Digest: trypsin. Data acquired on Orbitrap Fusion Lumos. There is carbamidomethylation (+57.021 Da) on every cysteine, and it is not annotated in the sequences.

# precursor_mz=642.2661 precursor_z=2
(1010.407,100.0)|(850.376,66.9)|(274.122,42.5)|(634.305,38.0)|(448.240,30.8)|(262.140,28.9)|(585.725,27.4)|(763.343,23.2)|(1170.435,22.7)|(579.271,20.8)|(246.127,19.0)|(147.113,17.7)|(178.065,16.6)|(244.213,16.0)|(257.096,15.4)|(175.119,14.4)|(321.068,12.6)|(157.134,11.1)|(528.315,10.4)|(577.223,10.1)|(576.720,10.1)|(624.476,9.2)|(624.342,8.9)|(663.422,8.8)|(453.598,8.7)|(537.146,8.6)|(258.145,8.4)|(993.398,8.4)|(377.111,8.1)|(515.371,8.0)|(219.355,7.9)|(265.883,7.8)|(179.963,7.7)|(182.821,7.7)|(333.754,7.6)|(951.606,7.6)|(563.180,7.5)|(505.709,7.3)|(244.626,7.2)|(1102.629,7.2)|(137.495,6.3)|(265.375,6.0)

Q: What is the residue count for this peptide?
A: It has 11 residues.

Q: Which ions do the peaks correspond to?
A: y1 147.113, a2 246.127, y2 262.140, b2 274.122, internal CC 321.068, internal CSE 377.111, y4 448.240, y9^2 505.709, internal CCSE 537.146, y10-H2O^2 576.720, y10-H2O^2 iso1 577.223, y10^2 585.725, y6 634.305, y7 763.343, y8 850.376, y9 1010.407, y10 1170.435

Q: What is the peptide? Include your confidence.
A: LCCSEGESVDK
Est. probability: 99%

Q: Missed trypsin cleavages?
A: There are none.

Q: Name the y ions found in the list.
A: y1, y2, y4, y6, y7, y8, y9 and y10.